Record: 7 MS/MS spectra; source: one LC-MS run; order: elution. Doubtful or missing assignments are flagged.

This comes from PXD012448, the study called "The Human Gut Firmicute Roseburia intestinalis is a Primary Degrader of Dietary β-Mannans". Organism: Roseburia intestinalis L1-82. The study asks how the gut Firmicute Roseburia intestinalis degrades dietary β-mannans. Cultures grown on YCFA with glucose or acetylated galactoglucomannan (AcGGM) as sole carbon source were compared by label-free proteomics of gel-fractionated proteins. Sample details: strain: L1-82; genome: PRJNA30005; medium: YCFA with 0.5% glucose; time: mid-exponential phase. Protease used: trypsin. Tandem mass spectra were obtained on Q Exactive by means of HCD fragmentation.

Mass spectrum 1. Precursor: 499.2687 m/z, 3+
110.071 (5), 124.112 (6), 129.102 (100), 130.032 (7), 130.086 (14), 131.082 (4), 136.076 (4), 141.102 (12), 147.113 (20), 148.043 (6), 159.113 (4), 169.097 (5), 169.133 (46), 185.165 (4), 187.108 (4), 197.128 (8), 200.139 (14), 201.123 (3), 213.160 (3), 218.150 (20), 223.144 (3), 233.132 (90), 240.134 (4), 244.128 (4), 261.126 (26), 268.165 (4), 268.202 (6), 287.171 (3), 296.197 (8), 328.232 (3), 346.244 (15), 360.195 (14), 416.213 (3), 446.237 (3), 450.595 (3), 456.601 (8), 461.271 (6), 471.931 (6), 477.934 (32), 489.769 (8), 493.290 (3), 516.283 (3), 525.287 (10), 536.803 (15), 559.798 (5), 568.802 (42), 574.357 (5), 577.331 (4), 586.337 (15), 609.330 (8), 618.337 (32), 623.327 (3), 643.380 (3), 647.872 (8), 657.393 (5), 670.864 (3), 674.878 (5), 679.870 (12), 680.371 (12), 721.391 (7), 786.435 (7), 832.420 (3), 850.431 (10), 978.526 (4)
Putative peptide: M[Oxidation]LVSAKEM[Oxidation]LDKAK (confidence 99%)
Formula: C63H114N16O21S2
Theoretical neutral mass: 1494.7786 Da
Matched intensity: 78%
Order not fixed by the main ion series: none
What each peak is:
110.071 5 n/a
124.112 6 n/a
129.102 100 y1-18
130.032 7 n/a
130.086 14 y1-17
131.082 4 n/a
136.076 4 n/a
141.102 12 n/a
147.113 20 y1
148.043 6 n/a
159.113 4 int(VS-28)
169.097 5 int(VS-18)
169.133 46 n/a
185.165 4 int(LV-28)
187.108 4 int(VS)
197.128 8 b2-64
200.139 14 y2-18
201.123 3 y2-17
213.160 3 int(LV)
218.150 20 y2
223.144 3 n/a
233.132 90 a2
240.134 4 n/a
244.128 4 int(DK)
261.126 26 b2
268.165 4 n/a
268.202 6 n/a
287.171 3 int(SAK)
296.197 8 b3-64
328.232 3 y3-18
346.244 15 y3
360.195 14 b3
416.213 3 int(SAKE)
446.237 3 n/a
450.595 3 n/a
456.601 8 n/a
461.271 6 y4
471.931 6 n/a
477.934 32 precursor-64^3+
489.769 8 y8^2+
493.290 3 y9-64^2+
516.283 3 y9-18^2+
525.287 10 y9^2+
536.803 15 y10-64^2+
559.798 5 y10-18^2+
568.802 42 y10^2+
574.357 5 y5
577.331 4 n/a
586.337 15 y11-64^2+
609.330 8 y11-18^2+
618.337 32 y11^2+
623.327 3 n/a
643.380 3 n/a
647.872 8 n/a
657.393 5 y6-64
670.864 3 n/a
674.878 5 y12^2+
679.870 12 n/a
680.371 12 n/a
721.391 7 y6
786.435 7 y7-64
832.420 3 y7-18
850.431 10 y7
978.526 4 y8

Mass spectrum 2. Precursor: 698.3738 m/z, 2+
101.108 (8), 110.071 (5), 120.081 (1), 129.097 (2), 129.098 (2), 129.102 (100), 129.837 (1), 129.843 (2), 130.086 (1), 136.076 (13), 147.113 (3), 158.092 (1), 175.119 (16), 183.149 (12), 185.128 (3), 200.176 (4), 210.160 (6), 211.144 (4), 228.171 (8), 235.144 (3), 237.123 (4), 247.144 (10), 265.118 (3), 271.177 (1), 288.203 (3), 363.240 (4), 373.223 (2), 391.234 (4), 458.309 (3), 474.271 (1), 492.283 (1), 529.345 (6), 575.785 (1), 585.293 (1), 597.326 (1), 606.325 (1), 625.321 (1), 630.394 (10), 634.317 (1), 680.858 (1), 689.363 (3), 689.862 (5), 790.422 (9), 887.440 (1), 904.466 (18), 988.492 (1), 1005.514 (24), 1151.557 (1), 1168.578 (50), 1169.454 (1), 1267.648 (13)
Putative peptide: KVYTNC[Carbamidomethyl]TAAVLR (confidence 99%)
Formula: C60H102N18O18S
Theoretical neutral mass: 1394.7340 Da
Matched intensity: 60%
Order not fixed by the main ion series: A9-V10
What each peak is:
101.108 8 a1
110.071 5 n/a
120.081 1 n/a
129.097 2 n/a
129.098 2 n/a
129.102 100 n/a
129.837 1 n/a
129.843 2 n/a
130.086 1 n/a
136.076 13 Y immonium
147.113 3 n/a
158.092 1 y1-17
175.119 16 y1
183.149 12 n/a
185.128 3 n/a
200.176 4 a2
210.160 6 b2-18
211.144 4 b2-17
228.171 8 b2
235.144 3 n/a
237.123 4 int(YT-28)
247.144 10 n/a
265.118 3 int(YT)
271.177 1 y2-17
288.203 3 y2
363.240 4 a3
373.223 2 b3-18
391.234 4 b3
458.309 3 y4
474.271 1 b4-18
492.283 1 b4
529.345 6 y5
575.785 1 y10-18^2+
585.293 1 n/a
597.326 1 n/a
606.325 1 b5
625.321 1 y11-18^2+
630.394 10 y6
634.317 1 n/a
680.858 1 n/a
689.363 3 precursor-18^2+
689.862 5 precursor-17^2+
790.422 9 y7
887.440 1 y8-17
904.466 18 y8
988.492 1 y9-17
1005.514 24 y9
1151.557 1 y10-17
1168.578 50 y10
1169.454 1 n/a
1267.648 13 y11

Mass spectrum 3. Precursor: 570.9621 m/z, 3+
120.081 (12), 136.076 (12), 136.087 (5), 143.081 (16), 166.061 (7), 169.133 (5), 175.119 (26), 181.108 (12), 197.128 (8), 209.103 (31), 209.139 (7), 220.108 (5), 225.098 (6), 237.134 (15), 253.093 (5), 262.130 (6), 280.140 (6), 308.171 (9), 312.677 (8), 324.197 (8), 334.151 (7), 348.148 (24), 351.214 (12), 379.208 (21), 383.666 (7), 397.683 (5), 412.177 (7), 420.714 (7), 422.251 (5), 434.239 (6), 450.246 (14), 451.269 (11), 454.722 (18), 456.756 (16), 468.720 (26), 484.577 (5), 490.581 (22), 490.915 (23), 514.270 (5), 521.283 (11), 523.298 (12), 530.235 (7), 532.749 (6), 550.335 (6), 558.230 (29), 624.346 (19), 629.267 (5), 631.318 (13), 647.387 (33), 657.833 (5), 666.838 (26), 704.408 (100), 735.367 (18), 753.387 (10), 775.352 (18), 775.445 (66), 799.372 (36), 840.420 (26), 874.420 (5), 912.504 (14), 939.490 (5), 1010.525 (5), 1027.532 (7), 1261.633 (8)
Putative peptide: AAVHAAYDHAGPVYLR (confidence 99%)
Formula: C78H115N23O21
Theoretical neutral mass: 1709.8638 Da
Matched intensity: 72%
Order not fixed by the main ion series: Y14-L15
What each peak is:
120.081 12 n/a
136.076 12 Y immonium
136.087 5 n/a
143.081 16 b2
166.061 7 n/a
169.133 5 int(PV-28)
175.119 26 y1
181.108 12 int(HA-28)
197.128 8 int(PV)
209.103 31 int(HA)
209.139 7 int(VH-28)
220.108 5 n/a
225.098 6 int(DH-28)
237.134 15 int(VH)
253.093 5 int(DH)
262.130 6 n/a
280.140 6 int(HAA)
308.171 9 int(AVH)
312.677 8 n/a
324.197 8 y5^2+
334.151 7 n/a
348.148 24 n/a
351.214 12 a4
379.208 21 b4
383.666 7 n/a
397.683 5 n/a
412.177 7 n/a
420.714 7 n/a
422.251 5 a5
434.239 6 y3-17
450.246 14 b5
451.269 11 y3
454.722 18 n/a
456.756 16 y8^2+
468.720 26 b9^2+
484.577 5 n/a
490.581 22 y13^3+
490.915 23 y13^3+ 13C
514.270 5 y9^2+
521.283 11 b6
523.298 12 n/a
530.235 7 n/a
532.749 6 b11^2+
550.335 6 y4
558.230 29 n/a
624.346 19 n/a
629.267 5 n/a
631.318 13 y11^2+
647.387 33 y5
657.833 5 y12-18^2+
666.838 26 y12^2+
704.408 100 y6
735.367 18 y13^2+
753.387 10 n/a
775.352 18 n/a
775.445 66 y7
799.372 36 b8
840.420 26 n/a
874.420 5 n/a
912.504 14 y8
939.490 5 n/a
1010.525 5 n/a
1027.532 7 y9
1261.633 8 y11
Further peaks fit a co-eluting peptide: GAFGHSFAVSETGKYR (3+), giving 523.30: y4, 624.35: y5, 753.39: y6, 775.35: b8, 840.42: y7, 874.42: b9, 939.49: y8, 1010.53: y9

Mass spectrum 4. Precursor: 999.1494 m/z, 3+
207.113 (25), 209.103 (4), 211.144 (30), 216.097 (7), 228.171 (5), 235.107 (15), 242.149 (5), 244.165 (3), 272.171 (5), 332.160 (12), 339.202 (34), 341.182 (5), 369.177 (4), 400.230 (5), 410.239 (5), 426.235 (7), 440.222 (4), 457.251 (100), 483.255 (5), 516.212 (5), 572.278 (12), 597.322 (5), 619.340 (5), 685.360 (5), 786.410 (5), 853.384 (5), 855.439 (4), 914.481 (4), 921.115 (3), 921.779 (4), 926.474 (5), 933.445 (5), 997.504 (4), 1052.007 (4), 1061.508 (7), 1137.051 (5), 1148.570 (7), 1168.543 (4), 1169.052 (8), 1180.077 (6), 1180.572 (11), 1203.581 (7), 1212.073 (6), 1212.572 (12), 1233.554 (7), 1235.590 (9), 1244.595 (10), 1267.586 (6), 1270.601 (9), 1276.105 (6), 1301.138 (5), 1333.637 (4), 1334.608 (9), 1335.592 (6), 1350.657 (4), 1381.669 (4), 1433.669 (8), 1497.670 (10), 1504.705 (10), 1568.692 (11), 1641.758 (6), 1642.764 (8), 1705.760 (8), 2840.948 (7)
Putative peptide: YAPIQSGIM[Oxidation]VTIHAYTGDQM[Oxidation]TLDGPQR (confidence 99%)
Formula: C129H203N35O43S2
Theoretical neutral mass: 2994.4215 Da
Matched intensity: 80%
Order not fixed by the main ion series: Y1-A2, G7-I12, G17-D18, P25-R27
What each peak is:
207.113 25 a2
209.103 4 int(HA)
211.144 30 int(PI)
216.097 7 int(QS)
228.171 5 n/a
235.107 15 b2
242.149 5 int(IQ)
244.165 3 n/a
272.171 5 n/a
332.160 12 b3
339.202 34 int(PIQ)
341.182 5 n/a
369.177 4 n/a
400.230 5 y3
410.239 5 int(APIQ)
426.235 7 int(PIQS)
440.222 4 y4-17
457.251 100 y4
483.255 5 int(PIQSG)
516.212 5 n/a
572.278 12 y5
597.322 5 n/a
619.340 5 n/a
685.360 5 y6
786.410 5 y7
853.384 5 y15^2+
855.439 4 n/a
914.481 4 n/a
921.115 3 y25^3+
921.779 4 n/a
926.474 5 n/a
933.445 5 y8
997.504 4 y9-64
1052.007 4 n/a
1061.508 7 y9
1137.051 5 n/a
1148.570 7 n/a
1168.543 4 y21^2+
1169.052 8 y21^2+ 13C
1180.077 6 y22-64^2+
1180.572 11 y22-64^2+ 13C
1203.581 7 b22-18^2+
1212.073 6 y22^2+
1212.572 12 b22^2+
1233.554 7 y11
1235.590 9 n/a
1244.595 10 n/a
1267.586 6 y23-17^2+
1270.601 9 y12-64
1276.105 6 y23^2+
1301.138 5 n/a
1333.637 4 n/a
1334.608 9 y12
1335.592 6 n/a
1350.657 4 n/a
1381.669 4 n/a
1433.669 8 y13-64
1497.670 10 y13
1504.705 10 y14-64
1568.692 11 y14
1641.758 6 y15-64
1642.764 8 y15-64 13C
1705.760 8 y15
2840.948 7 n/a

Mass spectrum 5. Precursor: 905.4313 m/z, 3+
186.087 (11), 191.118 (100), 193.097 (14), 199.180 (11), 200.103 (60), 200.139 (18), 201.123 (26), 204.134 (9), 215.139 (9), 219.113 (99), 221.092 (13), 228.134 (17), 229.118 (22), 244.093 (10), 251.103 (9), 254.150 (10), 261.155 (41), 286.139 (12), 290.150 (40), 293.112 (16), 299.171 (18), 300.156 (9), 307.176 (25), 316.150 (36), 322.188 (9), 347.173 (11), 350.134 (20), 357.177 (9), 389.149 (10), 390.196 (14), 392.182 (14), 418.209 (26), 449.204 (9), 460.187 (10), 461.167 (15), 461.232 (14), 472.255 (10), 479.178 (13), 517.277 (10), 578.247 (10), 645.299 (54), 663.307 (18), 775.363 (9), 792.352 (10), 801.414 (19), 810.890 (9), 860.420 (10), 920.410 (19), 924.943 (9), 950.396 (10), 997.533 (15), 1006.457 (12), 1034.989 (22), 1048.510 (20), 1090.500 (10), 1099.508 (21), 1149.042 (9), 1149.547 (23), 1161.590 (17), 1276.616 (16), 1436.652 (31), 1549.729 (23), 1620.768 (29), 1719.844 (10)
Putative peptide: SLDYLIVNHMEPDHC[Carbamidomethyl]AM[Oxidation]IGDIVR (confidence 25%); SLDYLIVNHM[Oxidation]EPDHC[Carbamidomethyl]AMIGDIVR (confidence 10%)
What each peak is, taking the likeliest candidate:
186.087 11 n/a
191.118 100 n/a
193.097 14 n/a
199.180 11 n/a
200.103 60 n/a
200.139 18 n/a
201.123 26 b2
204.134 9 n/a
215.139 9 n/a
219.113 99 n/a
221.092 13 n/a
228.134 17 n/a
229.118 22 n/a
244.093 10 n/a
251.103 9 n/a
254.150 10 n/a
261.155 41 n/a
286.139 12 n/a
290.150 40 n/a
293.112 16 n/a
299.171 18 n/a
300.156 9 n/a
307.176 25 n/a
316.150 36 b3
322.188 9 n/a
347.173 11 n/a
350.134 20 n/a
357.177 9 n/a
389.149 10 n/a
390.196 14 n/a
392.182 14 n/a
418.209 26 n/a
449.204 9 n/a
460.187 10 n/a
461.167 15 n/a
461.232 14 n/a
472.255 10 n/a
479.178 13 n/a
517.277 10 n/a
578.247 10 n/a
645.299 54 n/a
663.307 18 n/a
775.363 9 n/a
792.352 10 n/a
801.414 19 y7-18
810.890 9 n/a
860.420 10 n/a
920.410 19 n/a
924.943 9 n/a
950.396 10 n/a
997.533 15 n/a
1006.457 12 n/a
1034.989 22 n/a
1048.510 20 n/a
1090.500 10 n/a
1099.508 21 n/a
1149.042 9 n/a
1149.547 23 n/a
1161.590 17 n/a
1276.616 16 n/a
1436.652 31 n/a
1549.729 23 n/a
1620.768 29 n/a
1719.844 10 n/a

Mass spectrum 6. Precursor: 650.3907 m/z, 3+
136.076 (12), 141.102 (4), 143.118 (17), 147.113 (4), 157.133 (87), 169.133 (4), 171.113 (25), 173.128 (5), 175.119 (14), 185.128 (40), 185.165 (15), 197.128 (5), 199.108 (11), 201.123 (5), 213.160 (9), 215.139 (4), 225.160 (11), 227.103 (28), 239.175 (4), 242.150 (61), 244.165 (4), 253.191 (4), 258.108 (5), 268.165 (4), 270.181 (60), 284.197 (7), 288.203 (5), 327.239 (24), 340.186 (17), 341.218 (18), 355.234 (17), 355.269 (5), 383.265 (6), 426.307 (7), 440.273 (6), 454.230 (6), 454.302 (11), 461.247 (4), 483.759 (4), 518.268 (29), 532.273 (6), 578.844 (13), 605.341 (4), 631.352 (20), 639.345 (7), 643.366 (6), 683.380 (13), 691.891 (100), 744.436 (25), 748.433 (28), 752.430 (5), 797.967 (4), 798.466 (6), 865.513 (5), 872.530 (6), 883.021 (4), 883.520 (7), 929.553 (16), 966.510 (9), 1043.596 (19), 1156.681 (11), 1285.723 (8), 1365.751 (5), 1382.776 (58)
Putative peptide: AIGLVIPELNGKLIGSAQR (confidence 99%)
Formula: C87H153N25O25
Theoretical neutral mass: 1948.1469 Da
Matched intensity: 86%
Order not fixed by the main ion series: A1-I2, S16-Q18
What each peak is:
136.076 12 n/a
141.102 4 n/a
143.118 17 int(IG-28)
147.113 4 n/a
157.133 87 a2
169.133 4 n/a
171.113 25 int(IG)
173.128 5 n/a
175.119 14 y1
185.128 40 b2
185.165 15 int(LV-28)
197.128 5 n/a
199.108 11 int(PE-28)
201.123 5 n/a
213.160 9 int(LV)
215.139 4 n/a
225.160 11 n/a
227.103 28 int(PE)
239.175 4 n/a
242.150 61 b3
244.165 4 n/a
253.191 4 n/a
258.108 5 n/a
268.165 4 n/a
270.181 60 int(GLV)
284.197 7 int(IGL)
288.203 5 n/a
327.239 24 a4
340.186 17 int(IPE)
341.218 18 n/a
355.234 17 b4
355.269 5 int(KLI)
383.265 6 int(IGLV)
426.307 7 a5
440.273 6 n/a
454.230 6 int(PELN)
454.302 11 b5
461.247 4 y4
483.759 4 n/a
518.268 29 y5
532.273 6 n/a
578.844 13 y11^2+
605.341 4 n/a
631.352 20 y6
639.345 7 int(PELNGK)
643.366 6 y12^2+
683.380 13 y13-17^2+
691.891 100 y13^2+
744.436 25 y7
748.433 28 y14^2+
752.430 5 n/a
797.967 4 y15^2+
798.466 6 y15^2+ 13C
865.513 5 n/a
872.530 6 y8
883.021 4 y17^2+
883.520 7 y17^2+ 13C
929.553 16 y9
966.510 9 n/a
1043.596 19 y10
1156.681 11 y11
1285.723 8 y12
1365.751 5 y13-17
1382.776 58 y13

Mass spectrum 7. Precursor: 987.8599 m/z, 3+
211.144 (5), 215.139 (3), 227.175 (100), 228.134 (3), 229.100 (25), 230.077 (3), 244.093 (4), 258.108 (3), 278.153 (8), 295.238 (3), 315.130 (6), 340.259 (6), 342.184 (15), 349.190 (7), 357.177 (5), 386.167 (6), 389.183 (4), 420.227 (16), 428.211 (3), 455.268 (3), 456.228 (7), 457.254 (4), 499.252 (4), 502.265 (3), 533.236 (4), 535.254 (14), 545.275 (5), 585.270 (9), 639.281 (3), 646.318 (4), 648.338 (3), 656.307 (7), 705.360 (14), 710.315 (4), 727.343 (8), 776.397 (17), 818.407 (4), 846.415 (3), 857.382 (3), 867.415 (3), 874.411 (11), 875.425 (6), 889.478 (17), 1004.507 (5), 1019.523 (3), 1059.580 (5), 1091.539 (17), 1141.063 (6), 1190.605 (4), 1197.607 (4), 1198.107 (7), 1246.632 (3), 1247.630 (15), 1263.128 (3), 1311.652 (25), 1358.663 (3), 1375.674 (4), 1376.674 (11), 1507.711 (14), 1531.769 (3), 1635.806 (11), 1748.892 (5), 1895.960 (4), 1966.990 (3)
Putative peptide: ILIPMINEAAFIKMEGVSDIAGIDAAMK (confidence 99%)
Formula: C132H221N31O39S3
Theoretical neutral mass: 2960.5425 Da
Matched intensity: 84%
Order not fixed by the main ion series: N7-E8, M27-K28
What each peak is:
211.144 5 int(IP)
215.139 3 n/a
227.175 100 b2
228.134 3 int(IN)
229.100 25 int(PM)
230.077 3 n/a
244.093 4 int(NE)
258.108 3 int(DAA)
278.153 8 y2
295.238 3 n/a
315.130 6 int(NEA)
340.259 6 b3
342.184 15 int(IPM)
349.190 7 y3
357.177 5 int(INE)
386.167 6 int(NEAA)
389.183 4 int(KME)
420.227 16 y4
428.211 3 int(INEA)
455.268 3 int(LIPM)
456.228 7 int(PMIN)
457.254 4 n/a
499.252 4 n/a
502.265 3 int(IKME)
533.236 4 n/a
535.254 14 y5
545.275 5 n/a
585.270 9 int(PMINE)
639.281 3 n/a
646.318 4 n/a
648.338 3 y6
656.307 7 int(PMINEA)
705.360 14 y7
710.315 4 n/a
727.343 8 n/a
776.397 17 y8
818.407 4 y16^2+
846.415 3 n/a
857.382 3 n/a
867.415 3 n/a
874.411 11 n/a
875.425 6 n/a
889.478 17 y9
1004.507 5 y10
1019.523 3 y20^2+
1059.580 5 n/a
1091.539 17 y11
1141.063 6 y22^2+
1190.605 4 y12
1197.607 4 y23^2+
1198.107 7 y23^2+ 13C
1246.632 3 n/a
1247.630 15 y13
1263.128 3 y24^2+
1311.652 25 y25^2+
1358.663 3 y14-18
1375.674 4 n/a
1376.674 11 y14
1507.711 14 y15
1531.769 3 n/a
1635.806 11 y16
1748.892 5 y17
1895.960 4 y18
1966.990 3 y19